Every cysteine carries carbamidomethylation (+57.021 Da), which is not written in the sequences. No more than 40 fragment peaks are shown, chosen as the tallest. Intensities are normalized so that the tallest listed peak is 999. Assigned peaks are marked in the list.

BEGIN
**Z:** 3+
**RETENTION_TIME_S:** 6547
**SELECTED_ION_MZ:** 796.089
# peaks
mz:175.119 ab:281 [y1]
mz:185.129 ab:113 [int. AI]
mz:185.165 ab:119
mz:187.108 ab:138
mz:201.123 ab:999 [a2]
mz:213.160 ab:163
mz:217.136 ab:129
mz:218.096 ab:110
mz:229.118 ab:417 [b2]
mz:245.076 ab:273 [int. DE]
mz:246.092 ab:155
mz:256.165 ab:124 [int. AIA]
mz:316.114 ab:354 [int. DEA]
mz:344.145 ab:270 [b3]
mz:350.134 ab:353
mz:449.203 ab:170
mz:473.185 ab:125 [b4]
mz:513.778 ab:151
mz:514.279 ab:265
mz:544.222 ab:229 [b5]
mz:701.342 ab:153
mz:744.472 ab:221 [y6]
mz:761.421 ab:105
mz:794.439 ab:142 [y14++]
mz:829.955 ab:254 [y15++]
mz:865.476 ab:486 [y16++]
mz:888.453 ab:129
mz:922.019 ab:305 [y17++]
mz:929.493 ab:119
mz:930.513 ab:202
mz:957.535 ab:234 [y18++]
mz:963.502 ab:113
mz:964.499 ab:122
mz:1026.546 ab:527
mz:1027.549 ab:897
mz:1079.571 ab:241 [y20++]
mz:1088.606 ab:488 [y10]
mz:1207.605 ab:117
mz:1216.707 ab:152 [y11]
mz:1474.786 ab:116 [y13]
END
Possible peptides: {"DLDEAIAALEEKGTADQLTVKR": "99%"}
Modifications: none | Intensity explained: 58% | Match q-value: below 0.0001 | Protein's organism: Ruegeria pomeroyi | Stretches of unproven order: D1-L2, G13-D16, Q17-K21

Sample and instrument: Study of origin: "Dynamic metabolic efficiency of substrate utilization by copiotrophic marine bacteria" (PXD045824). The study covers Alteromonas macleodii and Ruegeria pomeroyi DSS-3. Conditions of this sample: strain: DSS-3; material: cells; medium: glucose + acetate. Peptides were generated by digestion with trypsin. Recorded on Orbitrap Fusion.